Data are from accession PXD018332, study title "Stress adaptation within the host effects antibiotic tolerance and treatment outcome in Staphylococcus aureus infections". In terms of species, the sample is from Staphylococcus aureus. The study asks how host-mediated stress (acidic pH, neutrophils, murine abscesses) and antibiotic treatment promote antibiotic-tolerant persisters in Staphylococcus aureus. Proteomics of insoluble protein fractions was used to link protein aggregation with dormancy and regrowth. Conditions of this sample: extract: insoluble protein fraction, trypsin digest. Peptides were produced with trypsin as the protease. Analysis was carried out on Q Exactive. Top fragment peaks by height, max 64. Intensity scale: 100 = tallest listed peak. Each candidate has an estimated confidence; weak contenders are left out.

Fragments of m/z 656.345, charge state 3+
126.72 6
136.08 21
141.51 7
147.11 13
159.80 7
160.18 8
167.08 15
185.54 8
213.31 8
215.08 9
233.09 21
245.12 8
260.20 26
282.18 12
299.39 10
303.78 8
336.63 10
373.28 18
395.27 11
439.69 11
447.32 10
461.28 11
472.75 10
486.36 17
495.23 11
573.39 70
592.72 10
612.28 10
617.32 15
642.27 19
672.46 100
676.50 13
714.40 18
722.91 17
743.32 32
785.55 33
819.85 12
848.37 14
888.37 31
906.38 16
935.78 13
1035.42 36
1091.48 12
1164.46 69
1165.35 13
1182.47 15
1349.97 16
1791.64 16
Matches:
  EMYVHTYEELVSLILK, 99%
Elemental formula: C91H143N19O27S | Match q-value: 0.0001 | Order not shown by the fragments: E1-V4, H5-E9
Fragment assignments: {"Imm-Y": 136.08, "y(1)+": 147.11, "a(2)+": 233.09, "y(2)+": 260.20, "y(3)+": 373.28, "y(4)+": 486.36, "y(5)+": 573.39, "b(5)-H2O+": 642.27, "y(6)+": 672.46, "y(12)++": 722.91, "b(6)-H2O+": 743.32, "y(7)+": 785.55, "b(7)-H2O+": 906.38, "b(8)-H2O+": 1035.42, "b(9)-H2O+": 1164.46, "b(9)+": 1182.47}